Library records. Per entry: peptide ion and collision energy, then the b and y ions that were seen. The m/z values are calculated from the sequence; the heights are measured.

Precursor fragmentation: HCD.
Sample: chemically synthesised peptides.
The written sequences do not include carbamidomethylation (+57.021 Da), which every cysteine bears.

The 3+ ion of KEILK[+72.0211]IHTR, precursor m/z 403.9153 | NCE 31
175.119 999 y1+
207.116 6 y3++
258.145 8 b2+
276.167 19 y2+
371.229 3 b3+
413.226 20 y3+
420.259 17 y6++
467.790 3 b7++
476.801 8 y7++
526.310 15 y4+
541.322 7 y8++
684.429 5 b5+
726.426 10 y5+
839.510 21 y6+

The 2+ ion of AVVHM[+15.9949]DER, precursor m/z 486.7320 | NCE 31
171.113 691 b2+
175.119 504 y1+
270.181 73 b3+
304.162 999 y2+
352.145 349 y5++
401.679 458 y6++
407.240 87 b4+
419.188 133 y3+
451.213 144 y7++
566.224 460 y4+
669.302 66 b6+
703.283 483 y5+
798.345 23 b7+
802.351 200 y6+

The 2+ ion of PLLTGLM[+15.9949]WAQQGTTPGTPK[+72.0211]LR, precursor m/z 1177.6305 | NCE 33
175.119 385 y1+
211.144 553 b2+
324.228 186 b3+
482.297 172 b5+
585.372 528 y4+
595.381 144 b6+
840.494 999 y7+
941.541 145 y8+
999.533 107 b9+
1099.611 408 y10+
1227.669 274 y11+
1355.728 327 y12+
1426.765 234 y13+
1612.844 142 y14+

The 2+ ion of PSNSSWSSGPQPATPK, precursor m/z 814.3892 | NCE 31
147.113 99 y1+
185.092 206 b2+
244.166 999 y2+
299.135 237 b3+
345.213 263 y3+
386.167 205 b4+
416.250 9 y4+
473.199 113 b5+
513.303 619 y5+
659.278 69 b6+
722.347 10 y14++
738.414 115 y7+
795.436 296 y8+
833.342 54 b8+
882.468 271 y9+
969.500 525 y10+
1115.475 88 b11+
1155.579 213 y11+
1212.528 5 b12+
1242.611 160 y12+
1283.565 47 b13+
1329.643 116 y13+
1384.613 27 b14+
1443.686 100 y14+
1530.718 55 y15+